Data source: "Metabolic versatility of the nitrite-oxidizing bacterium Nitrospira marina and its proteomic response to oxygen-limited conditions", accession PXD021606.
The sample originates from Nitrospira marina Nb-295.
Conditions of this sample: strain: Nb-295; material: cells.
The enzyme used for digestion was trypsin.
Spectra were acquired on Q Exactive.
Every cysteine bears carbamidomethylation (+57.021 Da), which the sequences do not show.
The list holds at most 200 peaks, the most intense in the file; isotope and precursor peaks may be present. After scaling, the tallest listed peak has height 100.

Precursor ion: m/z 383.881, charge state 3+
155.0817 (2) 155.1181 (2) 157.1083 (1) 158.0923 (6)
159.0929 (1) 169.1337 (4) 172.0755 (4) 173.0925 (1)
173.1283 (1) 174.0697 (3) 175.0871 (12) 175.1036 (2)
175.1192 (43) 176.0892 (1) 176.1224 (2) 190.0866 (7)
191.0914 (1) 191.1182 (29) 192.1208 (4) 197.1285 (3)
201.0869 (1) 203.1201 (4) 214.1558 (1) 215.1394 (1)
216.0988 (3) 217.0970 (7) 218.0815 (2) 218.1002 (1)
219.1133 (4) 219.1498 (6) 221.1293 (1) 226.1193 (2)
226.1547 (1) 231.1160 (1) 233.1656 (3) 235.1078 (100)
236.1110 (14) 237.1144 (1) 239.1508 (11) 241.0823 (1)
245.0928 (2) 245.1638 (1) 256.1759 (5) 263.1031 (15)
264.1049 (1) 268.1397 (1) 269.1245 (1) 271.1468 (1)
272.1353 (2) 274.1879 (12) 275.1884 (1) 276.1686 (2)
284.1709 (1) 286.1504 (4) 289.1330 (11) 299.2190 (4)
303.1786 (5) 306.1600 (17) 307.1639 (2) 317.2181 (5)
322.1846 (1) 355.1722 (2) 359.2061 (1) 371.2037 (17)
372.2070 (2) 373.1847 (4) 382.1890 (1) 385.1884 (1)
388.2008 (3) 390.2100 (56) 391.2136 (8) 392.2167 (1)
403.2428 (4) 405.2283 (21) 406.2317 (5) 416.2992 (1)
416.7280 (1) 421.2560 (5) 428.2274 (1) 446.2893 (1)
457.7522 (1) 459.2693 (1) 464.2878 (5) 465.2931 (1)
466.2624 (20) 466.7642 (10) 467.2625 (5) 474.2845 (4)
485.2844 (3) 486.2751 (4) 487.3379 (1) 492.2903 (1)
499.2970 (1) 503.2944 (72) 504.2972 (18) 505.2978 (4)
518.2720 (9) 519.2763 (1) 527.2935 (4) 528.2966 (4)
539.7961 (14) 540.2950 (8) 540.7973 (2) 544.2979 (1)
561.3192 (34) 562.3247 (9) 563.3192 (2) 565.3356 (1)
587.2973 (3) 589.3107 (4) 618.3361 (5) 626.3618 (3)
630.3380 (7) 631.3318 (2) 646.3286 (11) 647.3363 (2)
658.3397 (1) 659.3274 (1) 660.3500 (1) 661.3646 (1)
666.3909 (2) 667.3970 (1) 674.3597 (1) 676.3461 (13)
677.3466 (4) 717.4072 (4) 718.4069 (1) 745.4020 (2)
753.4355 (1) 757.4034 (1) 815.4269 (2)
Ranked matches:
  AFVRN(deam)GVVMR (confidence 0.99)
Formula: C50H84N16O13S; Calculated monoisotopic mass: 1148.6124 Da; Backbone bonds with an ion: 9 of 9; Observed mass: 1148.621 Da; Order not fixed by the main ion series: none
Fragment assignments:
* 157.1083 = y1-H2O
* 158.0923 = y1-NH3
* 175.1192 = y1
* 176.1224 = y1 iso1
* 191.1182 = a2
* 192.1208 = a2 iso1
* 203.1201 = y3++
* 219.1133 = b2
* 286.1504 = b5-H2O++
* 289.1330 = y2-NH3
* 306.1600 = y2
* 307.1639 = y2 iso1
* 371.2037 = int(VRN(deam))
* 372.2070 = int(VRN(deam)) iso1
* 388.2008 = y3-NH3
* 403.2428 = int(FVR)
* 405.2283 = y3
* 406.2317 = y3 iso1
* 416.7280 = y7++
* 428.2274 = int(VRN(deam)G)
* 446.2893 = a4
* 457.7522 = y8-NH3++
* 466.2624 = y8++
* 466.7642 = y8++ iso1
* 467.2625 = y8++ iso2
* 474.2845 = b4
* 518.2720 = int(FVRN(deam))
* 519.2763 = int(FVRN(deam)) iso1
* 539.7961 = y9++
* 540.2950 = y9++ iso1
* 540.7973 = y9++ iso2
* 544.2979 = y5-NH3
* 561.3192 = y5
* 562.3247 = y5 iso1
* 589.3107 = b5
* 618.3361 = a6
* 646.3286 = b6
* 647.3363 = b6 iso1
* 676.3461 = y6
* 677.3466 = y6 iso1
* 717.4072 = a7
* 718.4069 = a7 iso1
* 745.4020 = b7
* 815.4269 = y7-NH3